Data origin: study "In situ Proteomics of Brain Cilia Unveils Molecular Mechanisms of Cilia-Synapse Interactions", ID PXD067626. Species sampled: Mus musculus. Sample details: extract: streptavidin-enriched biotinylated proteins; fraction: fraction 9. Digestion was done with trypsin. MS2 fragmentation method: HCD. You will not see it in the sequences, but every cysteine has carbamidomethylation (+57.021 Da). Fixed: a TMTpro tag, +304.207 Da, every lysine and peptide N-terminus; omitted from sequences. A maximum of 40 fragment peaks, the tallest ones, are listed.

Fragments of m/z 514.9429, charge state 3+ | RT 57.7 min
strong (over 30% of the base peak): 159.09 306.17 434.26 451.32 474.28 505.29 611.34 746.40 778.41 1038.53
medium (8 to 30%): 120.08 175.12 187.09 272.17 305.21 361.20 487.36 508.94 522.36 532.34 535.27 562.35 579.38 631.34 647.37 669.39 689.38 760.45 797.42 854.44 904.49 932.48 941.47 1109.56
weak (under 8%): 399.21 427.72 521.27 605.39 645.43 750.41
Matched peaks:
| m/z | ion |
|---|---|
| 159.09 | Imm-W |
| 505.29 | b2 |
| 611.34 | y4 |
| 474.28 | y3 |
| 306.17 | y4^2+ |
| 746.40 | b5 |
| 1038.53 | y8 |
| 434.26 | b1 |
| 941.47 | y7 |
| 932.48 | b6 |
| 361.20 | y2 |
| 854.44 | y6 |
| 175.12 | y1 |
| 904.49 | a6 |
| 797.42 | y5 |
| 689.38 | b4 |
| 508.94 | p-H2O^3+ |
| 1109.56 | y9 |
| 535.27 | b7^2+ |
| 305.21 | tag ion |
| 399.21 | y5^2+ |
| 427.72 | y6^2+ |
Best candidate: EAPSGWHLWR - 99%
Elemental formula: C66[13C]7H104N18[15N]2O17
Calculated monoisotopic mass: 1541.8064 Da
Mass error: +0.3 ppm
From protein: E3 ubiquitin-protein ligase UBR2 (Ubr2, Q6WKZ8)
Position in protein: 1497-1506
Organism: Mus musculus
Stretches of unproven order: none